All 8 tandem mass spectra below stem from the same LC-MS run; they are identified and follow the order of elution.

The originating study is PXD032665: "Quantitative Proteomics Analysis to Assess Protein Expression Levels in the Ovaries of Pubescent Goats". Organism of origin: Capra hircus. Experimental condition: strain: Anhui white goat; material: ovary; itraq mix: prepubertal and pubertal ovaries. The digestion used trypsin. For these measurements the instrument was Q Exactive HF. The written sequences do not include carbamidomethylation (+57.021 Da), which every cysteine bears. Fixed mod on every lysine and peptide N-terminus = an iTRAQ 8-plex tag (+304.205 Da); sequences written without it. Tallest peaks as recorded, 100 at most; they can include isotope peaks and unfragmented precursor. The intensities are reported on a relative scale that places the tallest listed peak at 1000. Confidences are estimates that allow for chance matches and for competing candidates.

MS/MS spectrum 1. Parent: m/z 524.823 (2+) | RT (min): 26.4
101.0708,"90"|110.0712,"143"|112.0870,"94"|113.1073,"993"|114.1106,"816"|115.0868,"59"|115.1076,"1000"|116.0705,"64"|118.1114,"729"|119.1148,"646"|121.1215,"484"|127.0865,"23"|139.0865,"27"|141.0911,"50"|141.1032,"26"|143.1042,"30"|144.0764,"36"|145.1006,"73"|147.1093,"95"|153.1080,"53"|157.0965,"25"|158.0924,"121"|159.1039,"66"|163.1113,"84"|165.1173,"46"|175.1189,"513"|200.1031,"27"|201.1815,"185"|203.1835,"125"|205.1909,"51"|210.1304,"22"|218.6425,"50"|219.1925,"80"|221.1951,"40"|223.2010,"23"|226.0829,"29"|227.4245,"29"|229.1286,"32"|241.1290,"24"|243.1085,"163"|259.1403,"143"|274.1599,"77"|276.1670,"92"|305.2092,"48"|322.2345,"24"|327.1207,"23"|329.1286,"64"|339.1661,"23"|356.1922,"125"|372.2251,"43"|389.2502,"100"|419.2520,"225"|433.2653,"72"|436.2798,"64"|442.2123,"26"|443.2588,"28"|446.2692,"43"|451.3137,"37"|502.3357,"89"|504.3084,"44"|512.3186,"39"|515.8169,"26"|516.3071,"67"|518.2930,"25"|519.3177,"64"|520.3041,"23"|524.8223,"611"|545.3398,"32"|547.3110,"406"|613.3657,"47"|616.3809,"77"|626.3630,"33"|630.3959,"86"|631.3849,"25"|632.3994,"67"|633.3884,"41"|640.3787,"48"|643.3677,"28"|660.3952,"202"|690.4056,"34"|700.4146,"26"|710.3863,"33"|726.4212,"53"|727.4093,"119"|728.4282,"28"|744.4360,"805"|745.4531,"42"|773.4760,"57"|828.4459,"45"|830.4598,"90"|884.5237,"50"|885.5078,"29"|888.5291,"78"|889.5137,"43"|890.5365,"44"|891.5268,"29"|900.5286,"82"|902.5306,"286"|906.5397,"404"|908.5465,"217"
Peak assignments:
m/z 175.1189: y1
m/z 446.2692: y4
m/z 545.3398: y5
m/z 616.3809: y6
m/z 433.2653: b1
m/z 504.3084: b2
m/z 690.4056: b4
m/z 158.0924: y1-NH3
m/z 229.1286: y2-NH3
m/z 515.8169: precursor-H2O²⁺
m/z 516.3071: precursor-NH3²⁺
m/z 524.8223: precursor²⁺
m/z 101.0708: imm(Q)
m/z 112.0870: imm(R-NH3)
m/z 113.1073: reporter
m/z 114.1106: reporter
m/z 115.1076: reporter
m/z 118.1114: reporter
m/z 119.1148: reporter
m/z 121.1215: reporter
Likeliest peptide: QAVSLAR
Reliability: strong, 90%
Other contenders: -

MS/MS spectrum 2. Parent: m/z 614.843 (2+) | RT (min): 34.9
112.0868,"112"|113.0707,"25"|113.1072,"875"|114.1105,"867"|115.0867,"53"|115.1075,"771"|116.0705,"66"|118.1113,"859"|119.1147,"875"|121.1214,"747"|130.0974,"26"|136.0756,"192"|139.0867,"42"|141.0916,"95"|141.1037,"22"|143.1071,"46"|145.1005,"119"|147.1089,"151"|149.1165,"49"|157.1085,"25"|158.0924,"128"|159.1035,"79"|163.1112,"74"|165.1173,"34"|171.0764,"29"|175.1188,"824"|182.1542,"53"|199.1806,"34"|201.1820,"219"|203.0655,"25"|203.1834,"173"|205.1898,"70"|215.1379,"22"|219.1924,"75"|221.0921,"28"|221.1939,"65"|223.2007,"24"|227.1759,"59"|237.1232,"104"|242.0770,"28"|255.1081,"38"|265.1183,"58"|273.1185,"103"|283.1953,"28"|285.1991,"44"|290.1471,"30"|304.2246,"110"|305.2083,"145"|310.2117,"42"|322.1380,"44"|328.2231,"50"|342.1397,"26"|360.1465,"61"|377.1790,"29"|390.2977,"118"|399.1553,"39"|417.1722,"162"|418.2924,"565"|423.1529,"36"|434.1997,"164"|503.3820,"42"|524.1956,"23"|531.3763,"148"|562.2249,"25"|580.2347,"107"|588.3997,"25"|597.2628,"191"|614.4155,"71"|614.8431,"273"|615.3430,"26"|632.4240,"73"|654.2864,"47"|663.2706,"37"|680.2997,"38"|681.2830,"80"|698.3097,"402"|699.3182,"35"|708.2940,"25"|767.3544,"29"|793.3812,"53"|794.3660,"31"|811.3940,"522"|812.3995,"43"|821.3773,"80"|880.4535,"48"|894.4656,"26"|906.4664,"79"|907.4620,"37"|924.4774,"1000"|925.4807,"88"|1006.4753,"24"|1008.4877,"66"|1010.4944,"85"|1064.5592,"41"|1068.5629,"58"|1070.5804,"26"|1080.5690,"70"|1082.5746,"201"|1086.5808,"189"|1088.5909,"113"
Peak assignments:
m/z 175.1188: y1
m/z 290.1471: y2
m/z 377.1790: y3
m/z 434.1997: y4
m/z 597.2628: y5
m/z 698.3097: y6
m/z 811.3940: y7
m/z 418.2924: b1
m/z 531.3763: b2
m/z 632.4240: b3
m/z 157.1085: y1-H2O
m/z 158.0924: y1-NH3
m/z 273.1185: y2-NH3
m/z 360.1465: y3-NH3
m/z 417.1722: y4-NH3
m/z 580.2347: y5-NH3
m/z 680.2997: y6-H2O
m/z 681.2830: y6-NH3
m/z 793.3812: y7-H2O
m/z 794.3660: y7-NH3
m/z 390.2977: a1
m/z 503.3820: a2
m/z 614.8431: precursor²⁺
m/z 203.0655: internal-SD
m/z 215.1379: internal-IT
m/z 221.0921: internal-YG
m/z 237.1232: internal-TY-CO
m/z 265.1183: internal-TY
m/z 322.1380: internal-TYG
m/z 423.1529: internal-YGSD
m/z 112.0868: imm(R-NH3)
m/z 136.0756: imm(Y)
m/z 113.1072: reporter
m/z 114.1105: reporter
m/z 115.1075: reporter
m/z 118.1113: reporter
m/z 119.1147: reporter
m/z 121.1214: reporter
m/z 615.3430: precursor²⁺ iso1
m/z 699.3182: y6 iso1
m/z 812.3995: y7 iso1
Likeliest peptide: LITYGSDR
Reliability: very strong, 99%
Other contenders: -

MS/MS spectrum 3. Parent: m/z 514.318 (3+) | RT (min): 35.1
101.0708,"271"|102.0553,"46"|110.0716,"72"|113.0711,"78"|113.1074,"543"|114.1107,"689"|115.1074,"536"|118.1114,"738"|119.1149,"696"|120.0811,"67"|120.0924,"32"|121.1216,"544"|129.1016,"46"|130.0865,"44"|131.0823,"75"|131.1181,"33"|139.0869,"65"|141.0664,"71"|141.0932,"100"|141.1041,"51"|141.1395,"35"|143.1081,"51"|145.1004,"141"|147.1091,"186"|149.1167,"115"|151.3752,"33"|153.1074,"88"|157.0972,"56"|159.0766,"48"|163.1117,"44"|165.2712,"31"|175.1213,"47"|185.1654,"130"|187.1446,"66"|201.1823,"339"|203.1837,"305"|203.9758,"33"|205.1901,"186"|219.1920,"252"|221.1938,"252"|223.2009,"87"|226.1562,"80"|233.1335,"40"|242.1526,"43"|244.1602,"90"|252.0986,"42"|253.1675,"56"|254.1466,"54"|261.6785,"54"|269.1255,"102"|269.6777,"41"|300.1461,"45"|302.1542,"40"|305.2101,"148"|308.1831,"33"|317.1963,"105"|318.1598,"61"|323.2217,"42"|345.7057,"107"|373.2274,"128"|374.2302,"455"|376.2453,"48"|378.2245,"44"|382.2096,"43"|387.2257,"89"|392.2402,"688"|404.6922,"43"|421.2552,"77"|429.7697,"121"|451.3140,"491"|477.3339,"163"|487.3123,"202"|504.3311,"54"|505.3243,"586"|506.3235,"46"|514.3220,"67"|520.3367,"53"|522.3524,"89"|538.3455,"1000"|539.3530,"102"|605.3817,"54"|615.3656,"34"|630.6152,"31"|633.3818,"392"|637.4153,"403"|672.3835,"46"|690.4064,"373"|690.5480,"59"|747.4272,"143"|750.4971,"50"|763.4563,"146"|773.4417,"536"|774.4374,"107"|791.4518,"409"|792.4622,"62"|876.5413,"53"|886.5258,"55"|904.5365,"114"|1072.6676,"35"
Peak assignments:
m/z 451.3140: y1
m/z 538.3455: y2
m/z 269.6777: y2²⁺
m/z 637.4153: y3
m/z 750.4971: y4
m/z 392.2402: b1
m/z 505.3243: b2
m/z 633.3818: b3
m/z 690.4064: b4
m/z 791.4518: b5
m/z 904.5365: b6
m/z 520.3367: y2-H2O
m/z 487.3123: b2-H2O
m/z 615.3656: b3-H2O
m/z 773.4417: b5-H2O
m/z 886.5258: b6-H2O
m/z 477.3339: a2
m/z 605.3817: a3
m/z 763.4563: a5
m/z 876.5413: a6
m/z 514.3220: precursor³⁺
m/z 131.0823: internal-GT-CO
m/z 141.0664: internal-GT-H2O
m/z 159.0766: internal-GT
m/z 101.0708: imm(Q)
m/z 305.2101: intact tag
m/z 113.1074: reporter
m/z 114.1107: reporter
m/z 115.1074: reporter
m/z 118.1114: reporter
m/z 119.1149: reporter
m/z 121.1216: reporter
m/z 506.3235: b2 iso1
m/z 539.3530: y2 iso1
m/z 792.4622: b5 iso1
Likeliest peptide: SLQGTLVSK
Reliability: very strong, 99%
Other contenders: -

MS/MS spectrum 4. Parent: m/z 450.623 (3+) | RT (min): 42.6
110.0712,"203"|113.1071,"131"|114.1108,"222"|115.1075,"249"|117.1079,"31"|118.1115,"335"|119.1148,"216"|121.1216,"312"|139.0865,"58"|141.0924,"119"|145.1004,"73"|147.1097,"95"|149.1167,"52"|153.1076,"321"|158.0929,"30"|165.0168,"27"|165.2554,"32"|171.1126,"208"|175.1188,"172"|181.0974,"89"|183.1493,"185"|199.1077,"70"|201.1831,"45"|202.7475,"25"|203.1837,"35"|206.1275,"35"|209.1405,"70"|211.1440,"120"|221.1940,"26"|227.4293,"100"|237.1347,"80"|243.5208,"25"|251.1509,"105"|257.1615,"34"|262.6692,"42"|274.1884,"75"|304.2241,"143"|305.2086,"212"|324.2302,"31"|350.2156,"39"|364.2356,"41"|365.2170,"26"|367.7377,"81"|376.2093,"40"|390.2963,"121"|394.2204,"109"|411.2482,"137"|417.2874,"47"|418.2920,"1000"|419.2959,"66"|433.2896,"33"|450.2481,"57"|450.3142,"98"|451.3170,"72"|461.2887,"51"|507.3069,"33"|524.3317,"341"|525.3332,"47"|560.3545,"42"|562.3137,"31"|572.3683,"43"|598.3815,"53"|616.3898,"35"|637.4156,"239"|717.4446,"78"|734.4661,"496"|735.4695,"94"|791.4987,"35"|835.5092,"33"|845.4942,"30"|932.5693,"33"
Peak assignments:
m/z 175.1188: y1
m/z 274.1884: y2
m/z 411.2482: y3
m/z 206.1275: y3²⁺
m/z 524.3317: y4
m/z 262.6692: y4²⁺
m/z 637.4156: y5
m/z 734.4661: y6
m/z 367.7377: y6²⁺
m/z 835.5092: y7
m/z 932.5693: y8
m/z 418.2920: b1
m/z 616.3898: b3
m/z 158.0929: y1-NH3
m/z 257.1615: y2-NH3
m/z 394.2204: y3-NH3
m/z 507.3069: y4-NH3
m/z 717.4446: y6-NH3
m/z 598.3815: b3-H2O
m/z 390.2963: a1
m/z 171.1126: internal-PT-CO
m/z 181.0974: internal-PT-H2O
m/z 183.1493: internal-PL-CO
m/z 199.1077: internal-PT
m/z 209.1405: internal-HV-CO
m/z 211.1440: internal-PL
m/z 237.1347: internal-HV
m/z 251.1509: internal-LH
m/z 324.2302: internal-PLL
m/z 364.2356: internal-LLH
m/z 461.2887: internal-PLLH
m/z 560.3545: internal-PLLHV
m/z 110.0712: imm(H)
m/z 113.1071: reporter
m/z 114.1108: reporter
m/z 115.1075: reporter
m/z 117.1079: reporter
m/z 118.1115: reporter
m/z 119.1148: reporter
m/z 121.1216: reporter
m/z 419.2959: b1 iso1
m/z 525.3332: y4 iso1
m/z 735.4695: y6 iso1
Likeliest peptide: LPTPLLHVR
Reliability: very strong, 99%
Other contenders: -

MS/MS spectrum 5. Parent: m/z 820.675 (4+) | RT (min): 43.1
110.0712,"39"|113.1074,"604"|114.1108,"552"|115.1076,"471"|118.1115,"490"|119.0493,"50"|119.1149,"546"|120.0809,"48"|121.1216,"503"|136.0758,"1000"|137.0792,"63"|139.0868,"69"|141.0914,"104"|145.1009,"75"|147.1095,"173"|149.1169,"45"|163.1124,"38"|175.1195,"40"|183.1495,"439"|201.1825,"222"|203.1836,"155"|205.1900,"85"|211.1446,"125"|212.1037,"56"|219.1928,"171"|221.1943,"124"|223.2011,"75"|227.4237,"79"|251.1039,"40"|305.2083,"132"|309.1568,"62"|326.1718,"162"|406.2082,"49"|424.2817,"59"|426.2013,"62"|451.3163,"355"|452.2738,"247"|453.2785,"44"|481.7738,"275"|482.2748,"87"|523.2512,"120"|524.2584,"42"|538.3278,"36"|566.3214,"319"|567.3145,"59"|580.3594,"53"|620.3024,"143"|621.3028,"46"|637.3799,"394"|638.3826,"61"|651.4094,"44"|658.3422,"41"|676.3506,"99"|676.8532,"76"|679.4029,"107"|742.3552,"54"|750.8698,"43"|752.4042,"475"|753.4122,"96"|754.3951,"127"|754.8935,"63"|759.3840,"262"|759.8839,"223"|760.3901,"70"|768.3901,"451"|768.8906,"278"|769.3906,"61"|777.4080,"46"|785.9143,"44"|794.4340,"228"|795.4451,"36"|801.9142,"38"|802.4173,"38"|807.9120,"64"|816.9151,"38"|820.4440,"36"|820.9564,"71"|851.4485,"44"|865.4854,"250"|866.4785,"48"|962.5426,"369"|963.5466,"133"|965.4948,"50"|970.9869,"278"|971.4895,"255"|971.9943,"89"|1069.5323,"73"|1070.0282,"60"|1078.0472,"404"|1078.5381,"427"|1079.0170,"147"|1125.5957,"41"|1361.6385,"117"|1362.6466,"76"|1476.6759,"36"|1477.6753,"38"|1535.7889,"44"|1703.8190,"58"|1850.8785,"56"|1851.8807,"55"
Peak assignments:
m/z 451.3163: y1
m/z 580.3594: y2
m/z 637.3799: y3
m/z 752.4042: y4
m/z 865.4854: y5
m/z 962.5426: y6
m/z 481.7738: y6²⁺
m/z 1125.5957: y7
m/z 452.2738: b1
m/z 566.3214: b2
m/z 679.4029: b3
m/z 794.4340: b4
m/z 851.4485: b5
m/z 965.4948: b6
m/z 676.3506: b9²⁺
m/z 1535.7889: b11
m/z 768.3901: b11²⁺
m/z 816.9151: b12²⁺
m/z 970.9869: b15²⁺
m/z 1078.0472: b17²⁺
m/z 777.4080: b4-NH3
m/z 759.3840: b11-H2O²⁺
m/z 807.9120: b12-H2O²⁺
m/z 1069.5323: b17-NH3²⁺
m/z 424.2817: a1
m/z 538.3278: a2
m/z 651.4094: a3
m/z 183.1495: internal-PL-CO
m/z 211.1446: internal-PL
m/z 212.1037: internal-PN
m/z 309.1568: internal-PPN
m/z 326.1718: internal-PLD
m/z 406.2082: internal-PPPN
m/z 523.2512: internal-PPNVD
m/z 620.3024: internal-PPPNVD
m/z 136.0758: imm(Y)
m/z 113.1074: reporter
m/z 114.1108: reporter
m/z 115.1076: reporter
m/z 118.1115: reporter
m/z 119.1149: reporter
m/z 121.1216: reporter
m/z 137.0792: imm(Y) iso1
m/z 453.2785: b1 iso1
m/z 482.2748: y6²⁺ iso1
m/z 524.2584: internal-PPNVD iso1
m/z 621.3028: internal-PPPNVD iso1
m/z 638.3826: y3 iso1
m/z 676.8532: b9²⁺ iso1
m/z 753.4122: y4 iso1
m/z 759.8839: b11-H2O²⁺ iso1
m/z 760.3901: b11-H2O²⁺ iso2
m/z 768.8906: b11²⁺ iso1
m/z 769.3906: b11²⁺ iso2
m/z 963.5466: y6 iso1
m/z 971.4895: b15²⁺ iso1
m/z 971.9943: b15²⁺ iso2
m/z 1070.0282: b17-NH3²⁺ iso1
Likeliest peptide: FNIDGNTERPSPPPNVDYPLDGEK
Reliability: very strong, 99%
Other contenders: -

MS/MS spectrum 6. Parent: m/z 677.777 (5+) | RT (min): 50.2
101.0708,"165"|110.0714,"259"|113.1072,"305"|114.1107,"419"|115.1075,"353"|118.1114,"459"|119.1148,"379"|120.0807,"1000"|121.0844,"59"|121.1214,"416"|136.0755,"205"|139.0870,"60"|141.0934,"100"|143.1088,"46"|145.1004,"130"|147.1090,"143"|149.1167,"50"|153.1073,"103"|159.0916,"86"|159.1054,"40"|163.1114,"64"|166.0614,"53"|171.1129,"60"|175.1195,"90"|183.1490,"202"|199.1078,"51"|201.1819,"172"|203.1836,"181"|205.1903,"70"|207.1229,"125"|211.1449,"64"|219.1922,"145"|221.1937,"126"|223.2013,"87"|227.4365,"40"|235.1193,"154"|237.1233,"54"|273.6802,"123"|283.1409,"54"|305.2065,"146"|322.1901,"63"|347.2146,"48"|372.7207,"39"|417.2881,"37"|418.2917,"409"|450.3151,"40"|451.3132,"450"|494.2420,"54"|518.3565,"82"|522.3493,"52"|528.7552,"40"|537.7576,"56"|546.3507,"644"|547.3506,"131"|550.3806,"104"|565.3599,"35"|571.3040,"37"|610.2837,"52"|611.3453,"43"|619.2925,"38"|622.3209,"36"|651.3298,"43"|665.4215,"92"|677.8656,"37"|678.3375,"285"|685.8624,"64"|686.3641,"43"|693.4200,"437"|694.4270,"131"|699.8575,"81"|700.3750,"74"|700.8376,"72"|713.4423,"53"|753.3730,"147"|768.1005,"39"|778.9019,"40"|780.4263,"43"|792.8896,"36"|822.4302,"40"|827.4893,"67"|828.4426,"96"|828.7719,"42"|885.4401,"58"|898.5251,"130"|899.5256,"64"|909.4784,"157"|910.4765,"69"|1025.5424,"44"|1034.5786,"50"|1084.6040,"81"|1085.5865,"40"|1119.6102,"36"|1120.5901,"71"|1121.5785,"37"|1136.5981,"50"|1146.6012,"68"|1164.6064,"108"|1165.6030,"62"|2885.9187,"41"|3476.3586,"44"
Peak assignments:
m/z 451.3132: y1
m/z 550.3806: y2
m/z 713.4423: y3
m/z 827.4893: y4
m/z 898.5251: y5
m/z 1084.6040: y6
m/z 611.3453: y7²⁺
m/z 418.2917: b1
m/z 546.3507: b2
m/z 693.4200: b3
m/z 778.9019: y11-NH3²⁺
m/z 1025.5424: b16-NH3²⁺
m/z 518.3565: a2
m/z 665.4215: a3
m/z 101.0708: imm(Q)
m/z 110.0714: imm(H)
m/z 136.0755: imm(Y)
m/z 159.0916: imm(W)
m/z 113.1072: reporter
m/z 114.1107: reporter
m/z 115.1075: reporter
m/z 118.1114: reporter
m/z 119.1148: reporter
m/z 121.1214: reporter
m/z 547.3506: b2 iso1
m/z 694.4270: b3 iso1
m/z 899.5256: y5 iso1
Likeliest peptide: LQFPLPTSQRPLEPGTPHWANYVK
Reliability: strong, 90%
Other contenders: -

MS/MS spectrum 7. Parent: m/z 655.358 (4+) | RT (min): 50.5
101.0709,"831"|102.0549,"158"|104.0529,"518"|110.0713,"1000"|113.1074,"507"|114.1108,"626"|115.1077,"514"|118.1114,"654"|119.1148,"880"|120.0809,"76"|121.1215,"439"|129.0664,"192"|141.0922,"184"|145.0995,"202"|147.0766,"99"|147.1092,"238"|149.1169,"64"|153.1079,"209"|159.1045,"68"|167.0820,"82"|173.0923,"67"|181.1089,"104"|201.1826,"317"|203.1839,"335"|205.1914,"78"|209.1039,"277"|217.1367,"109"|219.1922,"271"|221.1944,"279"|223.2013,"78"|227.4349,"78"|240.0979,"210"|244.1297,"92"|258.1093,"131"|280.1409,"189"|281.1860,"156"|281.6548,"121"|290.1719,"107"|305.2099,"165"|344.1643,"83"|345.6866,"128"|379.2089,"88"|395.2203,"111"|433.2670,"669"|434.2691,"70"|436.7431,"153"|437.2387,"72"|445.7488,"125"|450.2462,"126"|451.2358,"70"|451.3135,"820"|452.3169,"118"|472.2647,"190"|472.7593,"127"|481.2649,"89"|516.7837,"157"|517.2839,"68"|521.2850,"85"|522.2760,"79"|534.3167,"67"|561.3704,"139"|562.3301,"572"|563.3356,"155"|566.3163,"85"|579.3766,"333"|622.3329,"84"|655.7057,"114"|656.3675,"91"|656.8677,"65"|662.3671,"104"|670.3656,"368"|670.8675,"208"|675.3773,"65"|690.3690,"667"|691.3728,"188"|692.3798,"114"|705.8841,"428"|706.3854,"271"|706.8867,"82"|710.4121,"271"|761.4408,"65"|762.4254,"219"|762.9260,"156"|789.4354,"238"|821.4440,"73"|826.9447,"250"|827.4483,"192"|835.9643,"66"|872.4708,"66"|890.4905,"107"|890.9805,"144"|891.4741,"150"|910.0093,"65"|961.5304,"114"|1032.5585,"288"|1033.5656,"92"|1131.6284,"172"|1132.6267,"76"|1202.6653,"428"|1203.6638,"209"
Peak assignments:
m/z 451.3135: y1
m/z 579.3766: y2
m/z 710.4121: y3
m/z 433.2670: b1
m/z 690.3690: b3
m/z 789.4354: b4
m/z 890.4905: b5
m/z 961.5304: b6
m/z 1032.5585: b7
m/z 1131.6284: b8
m/z 1202.6653: b9
m/z 670.3656: b10²⁺
m/z 705.8841: b11²⁺
m/z 762.4254: b12²⁺
m/z 826.9447: b13²⁺
m/z 890.9805: b14²⁺
m/z 821.4440: y4-NH3
m/z 872.4708: b5-H2O
m/z 534.3167: a2
m/z 662.3671: a3
m/z 761.4408: a4
m/z 173.0923: internal-TA
m/z 181.1089: internal-AH-CO
m/z 209.1039: internal-AH
m/z 240.0979: internal-EQ-H2O
m/z 244.1297: internal-TAA
m/z 258.1093: internal-EQ
m/z 280.1409: internal-AHA
m/z 379.2089: internal-AVAH
m/z 101.0709: imm(Q)
m/z 102.0549: imm(E)
m/z 104.0529: imm(M)
m/z 110.0713: imm(H)
m/z 305.2099: intact tag
m/z 113.1074: reporter
m/z 114.1108: reporter
m/z 115.1077: reporter
m/z 118.1114: reporter
m/z 119.1148: reporter
m/z 121.1215: reporter
m/z 434.2691: b1 iso1
m/z 452.3169: y1 iso1
m/z 670.8675: b10²⁺ iso1
m/z 691.3728: b3 iso1
m/z 692.3798: b3 iso2
m/z 706.3854: b11²⁺ iso1
m/z 706.8867: b11²⁺ iso2
m/z 762.9260: b12²⁺ iso1
m/z 827.4483: b13²⁺ iso1
m/z 891.4741: b14²⁺ iso1
m/z 1033.5656: b7 iso1
m/z 1132.6267: b8 iso1
m/z 1203.6638: b9 iso1
Likeliest peptide: QEQVTAAVAHALEQQMQK
Reliability: very strong, 99%
Other contenders: -

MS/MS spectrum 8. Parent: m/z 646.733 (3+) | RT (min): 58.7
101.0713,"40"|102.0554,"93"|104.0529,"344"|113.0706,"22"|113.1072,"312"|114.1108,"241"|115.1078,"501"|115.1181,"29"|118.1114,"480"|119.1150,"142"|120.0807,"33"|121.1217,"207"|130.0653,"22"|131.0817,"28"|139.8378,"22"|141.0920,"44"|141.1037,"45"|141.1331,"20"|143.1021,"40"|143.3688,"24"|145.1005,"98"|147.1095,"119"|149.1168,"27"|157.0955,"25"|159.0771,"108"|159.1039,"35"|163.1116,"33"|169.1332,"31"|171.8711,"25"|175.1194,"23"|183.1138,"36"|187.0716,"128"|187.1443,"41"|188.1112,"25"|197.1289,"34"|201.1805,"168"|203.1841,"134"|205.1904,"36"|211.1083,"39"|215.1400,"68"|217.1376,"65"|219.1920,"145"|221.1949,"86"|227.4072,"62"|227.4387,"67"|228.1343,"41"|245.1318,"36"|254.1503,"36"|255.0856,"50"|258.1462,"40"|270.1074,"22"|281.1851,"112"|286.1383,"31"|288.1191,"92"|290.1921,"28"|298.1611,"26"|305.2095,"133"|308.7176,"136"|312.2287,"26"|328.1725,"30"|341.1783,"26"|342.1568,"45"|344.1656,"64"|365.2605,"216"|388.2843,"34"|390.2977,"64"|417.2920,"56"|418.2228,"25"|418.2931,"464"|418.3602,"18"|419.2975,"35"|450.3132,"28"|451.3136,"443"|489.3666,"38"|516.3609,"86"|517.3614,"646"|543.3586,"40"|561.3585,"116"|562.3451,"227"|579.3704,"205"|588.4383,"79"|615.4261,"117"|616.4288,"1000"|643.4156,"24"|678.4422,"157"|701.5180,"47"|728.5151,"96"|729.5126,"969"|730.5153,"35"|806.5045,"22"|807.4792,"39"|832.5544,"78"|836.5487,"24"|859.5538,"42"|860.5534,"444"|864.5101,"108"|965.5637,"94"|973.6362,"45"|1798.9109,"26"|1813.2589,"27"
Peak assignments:
m/z 451.3136: y1
m/z 579.3704: y2
m/z 290.1921: y2²⁺
m/z 678.4422: y3
m/z 807.4792: y4
m/z 864.5101: y5
m/z 965.5637: y6
m/z 418.2931: b1
m/z 517.3614: b2
m/z 616.4288: b3
m/z 729.5126: b4
m/z 860.5534: b5
m/z 973.6362: b6
m/z 561.3585: y2-H2O
m/z 562.3451: y2-NH3
m/z 390.2977: a1
m/z 489.3666: a2
m/z 588.4383: a3
m/z 701.5180: a4
m/z 832.5544: a5
m/z 131.0817: internal-TG-CO
m/z 159.0771: internal-TG
m/z 187.0716: internal-GE
m/z 217.1376: internal-LM-CO
m/z 228.1343: internal-VQ
m/z 245.1318: internal-LM
m/z 270.1074: internal-TGE-H2O
m/z 286.1383: internal-GEV
m/z 288.1191: internal-TGE
m/z 312.2287: internal-VVL
m/z 101.0713: imm(Q)
m/z 102.0554: imm(E)
m/z 104.0529: imm(M)
m/z 305.2095: intact tag
m/z 113.1072: reporter
m/z 114.1108: reporter
m/z 115.1078: reporter
m/z 115.1181: reporter
m/z 118.1114: reporter
m/z 119.1150: reporter
m/z 121.1217: reporter
m/z 419.2975: b1 iso1
m/z 730.5153: b4 iso1
Likeliest peptide: IVVLMLTGEVQK
Reliability: very strong, 99%
Other contenders: -